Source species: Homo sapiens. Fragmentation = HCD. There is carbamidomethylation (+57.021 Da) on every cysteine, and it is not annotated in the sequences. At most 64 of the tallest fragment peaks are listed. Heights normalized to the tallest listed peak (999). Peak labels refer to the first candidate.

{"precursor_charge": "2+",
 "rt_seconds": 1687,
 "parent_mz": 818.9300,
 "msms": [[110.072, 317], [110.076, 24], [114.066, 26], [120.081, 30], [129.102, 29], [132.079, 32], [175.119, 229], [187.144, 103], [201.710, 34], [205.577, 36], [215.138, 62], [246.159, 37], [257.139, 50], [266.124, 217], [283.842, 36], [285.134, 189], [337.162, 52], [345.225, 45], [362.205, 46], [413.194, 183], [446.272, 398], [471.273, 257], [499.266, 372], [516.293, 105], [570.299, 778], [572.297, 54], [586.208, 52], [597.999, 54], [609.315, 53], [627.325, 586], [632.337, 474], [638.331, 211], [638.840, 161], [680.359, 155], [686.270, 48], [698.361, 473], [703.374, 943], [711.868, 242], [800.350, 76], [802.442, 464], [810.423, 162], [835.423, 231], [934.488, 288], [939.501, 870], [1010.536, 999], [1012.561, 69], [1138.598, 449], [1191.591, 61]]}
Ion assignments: 110.07 is immonium H; 120.08 is immonium F; 175.12 is y1; 187.14 is a2; 215.14 is b2; 246.16 is y2; 257.14 is internal FH-CO; 266.12 is internal HQ; 285.13 is internal FH; 337.16 is internal HQA; 345.23 is y3; 362.21 is b3; 413.19 is internal FHQ; 446.27 is y4; 471.27 is a4; 499.27 is b4; 609.32 is b5-H2O; 627.33 is b5; 632.34 is y6; 638.33 is y12^2; 698.36 is b6; 703.37 is y7; 711.87 is y13^2; 802.44 is y8; 810.42 is prec-NH3^2; 835.42 is b7; 934.49 is b8; 939.50 is y9; 1010.54 is y10; 1138.60 is y11; 1191.59 is b11
Sequences that fit: {"TLFHQAHVAGETVAR": "confident, 99%"}
PTMs: none
Elemental formula: C72H113N23O21
Calculated monoisotopic mass: 1635.8481 Da
Matched intensity: 84%
Cleavages seen: 12 of 14
Protein match: Lysosomal alpha-glucosidase (GAA, P10253)
Protein positions: 711-725
Precursor neutral mass: 1635.845 Da
Residues the ladder does not order: T1-L2, G10-E11